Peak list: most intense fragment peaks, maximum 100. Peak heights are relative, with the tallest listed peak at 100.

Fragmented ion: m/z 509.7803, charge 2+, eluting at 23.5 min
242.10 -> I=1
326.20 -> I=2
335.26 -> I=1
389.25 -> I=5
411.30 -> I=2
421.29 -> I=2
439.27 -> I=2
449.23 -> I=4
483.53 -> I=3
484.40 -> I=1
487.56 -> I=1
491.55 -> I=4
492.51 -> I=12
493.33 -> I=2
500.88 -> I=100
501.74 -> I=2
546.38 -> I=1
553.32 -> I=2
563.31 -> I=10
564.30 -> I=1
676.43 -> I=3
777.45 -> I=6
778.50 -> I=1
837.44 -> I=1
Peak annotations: [(326.20, "b3-NH3"), (335.26, "y3"), (389.25, "y7 2+"), (439.27, "b4-NH3"), (449.23, "y4"), (500.88, "p-H2O 2+"), (563.31, "y5"), (564.30, "y5 isotope"), (676.43, "y6"), (777.45, "y7"), (778.50, "y7 isotope")]
Rank 1: QLTLNNSTK, probability 99%
PTMs: none
Chemical formula: C42H75N13O16
Bond coverage: 5 of 8
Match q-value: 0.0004
Protein match: Uncharacterized protein (CD630_27160, Q183F1)
Precursor neutral mass: 1017.546 Da
Order not shown by the fragments: Q1-L2, S7-K9

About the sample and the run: The material is from Clostridioides difficile 630. Sample conditions: strain: 630Δerm; material: cells; extract: cytosolic protein fraction; medium: brain heart infusion (BHI) complex medium; time: early stationary phase; internal standard: 15N-labelled cells grown on 15N-CDCM. The digesting enzyme was trypsin. Instrument = LTQ Orbitrap Velos; fragmentation = CID. Fragments were measured at unit resolution, so match them within 0.5 m/z.